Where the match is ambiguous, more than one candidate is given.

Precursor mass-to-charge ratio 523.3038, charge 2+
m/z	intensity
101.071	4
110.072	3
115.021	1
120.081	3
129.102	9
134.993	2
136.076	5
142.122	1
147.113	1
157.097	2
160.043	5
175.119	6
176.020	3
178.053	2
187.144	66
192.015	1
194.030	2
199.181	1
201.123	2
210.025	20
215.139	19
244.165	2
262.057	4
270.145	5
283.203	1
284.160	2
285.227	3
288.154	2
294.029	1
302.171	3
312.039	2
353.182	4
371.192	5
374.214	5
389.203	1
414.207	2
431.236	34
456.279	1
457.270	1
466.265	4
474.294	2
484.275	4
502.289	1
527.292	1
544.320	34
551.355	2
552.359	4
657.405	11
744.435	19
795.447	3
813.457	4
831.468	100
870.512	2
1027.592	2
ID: TLSSLLGGAAR
P(correct): 99%
Modified residues: none
Molecular formula: C44H80N14O15
Precursor error: +0.3 ppm
Matched intensity: 77%
Cleavages seen: 7 of 10
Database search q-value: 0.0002
Source protein: Peptidase M16 family protein (ACA1_087670, L8GTW2)
Location: 327-337
Measured neutral mass: 1044.593 Da
Fragment ions: 175.119 y1, 187.144 a2, 201.123 internal LS, 215.139 b2, 270.145 internal LSS-H2O, 284.160 b3-H2O, 288.154 internal LSS, 302.171 b3, 371.192 b4-H2O, 374.214 y4, 389.203 b4, 414.207 y5-NH3, 431.236 y5, 474.294 a5, 484.275 b5-H2O, 502.289 b5, 527.292 y6-NH3, 544.320 y6, 657.405 y7, 744.435 y8, 813.457 y9-H2O, 831.468 y9

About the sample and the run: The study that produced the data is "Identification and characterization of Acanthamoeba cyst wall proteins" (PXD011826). The sample was taken from Acanthamoeba castellanii str. Neff. Protease for the digest: trypsin.